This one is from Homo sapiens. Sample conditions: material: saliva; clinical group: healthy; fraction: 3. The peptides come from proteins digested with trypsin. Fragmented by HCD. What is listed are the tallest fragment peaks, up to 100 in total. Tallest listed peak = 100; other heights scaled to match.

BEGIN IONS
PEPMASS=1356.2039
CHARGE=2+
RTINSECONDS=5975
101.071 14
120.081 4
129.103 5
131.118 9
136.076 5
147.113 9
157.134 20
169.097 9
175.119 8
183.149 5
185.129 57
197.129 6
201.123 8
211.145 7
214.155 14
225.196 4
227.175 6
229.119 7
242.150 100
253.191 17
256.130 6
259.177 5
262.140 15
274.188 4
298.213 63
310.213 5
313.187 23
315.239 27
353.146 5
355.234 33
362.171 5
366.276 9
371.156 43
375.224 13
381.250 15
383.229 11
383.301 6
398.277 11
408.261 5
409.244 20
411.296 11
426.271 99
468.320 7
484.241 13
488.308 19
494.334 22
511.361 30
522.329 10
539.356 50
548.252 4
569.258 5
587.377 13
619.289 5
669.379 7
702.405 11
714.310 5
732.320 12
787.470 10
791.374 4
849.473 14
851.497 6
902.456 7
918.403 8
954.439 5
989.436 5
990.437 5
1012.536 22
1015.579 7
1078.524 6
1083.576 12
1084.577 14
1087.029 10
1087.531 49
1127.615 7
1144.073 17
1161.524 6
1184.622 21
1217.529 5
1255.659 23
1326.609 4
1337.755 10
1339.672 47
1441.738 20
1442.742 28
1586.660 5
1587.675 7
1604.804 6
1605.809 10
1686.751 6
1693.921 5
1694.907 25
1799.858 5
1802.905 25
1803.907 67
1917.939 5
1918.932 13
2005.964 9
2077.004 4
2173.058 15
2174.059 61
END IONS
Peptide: ALLQLPASDPTYWATAYFDVLLDK
Confidence: confident, 99%
Other candidates: -
PTMs: none | Molecular formula: C129H191N27O37 | Protein match: Protein mab-21-like 4 (MAB21L4, Q08AI8) | Measured neutral mass: 2710.393 Da | Residues the ladder does not order: A1-L2, P6-S8, P10-T11
Annotated peaks: Q immonium at 101.071, F immonium at 120.081, y1-H2O at 129.103, Y immonium at 136.076, y1 at 147.113, a2 at 157.134, b2 at 185.129, internal-PAS at 256.130, y2 at 262.140, b3 at 298.213, internal-LLQ at 355.234, internal-PTY at 362.171, internal-PASD at 371.156, y3 at 375.224, a4 at 398.277, b4-H2O at 408.261, b4-NH3 at 409.244, b4 at 426.271, internal-LLQL at 468.320, y4 at 488.308, a5 at 511.361, b5-NH3 at 522.329, b5 at 539.356, internal-PTYW at 548.252, internal-PASDPT at 569.258, y5 at 587.377, internal-PTYWA at 619.289, y6 at 702.405, y7 at 849.473, y8 at 1012.536, y19-NH3^2+ at 1078.524, y9 at 1083.576, y9 13C at 1084.577, y19^2+ at 1087.029, y10 at 1184.622, y11 at 1255.659, y12 at 1441.738, y12 13C at 1442.742, y13 at 1604.804, y13 13C at 1605.809, y15 at 1802.905, y16 at 1917.939, y19 at 2173.058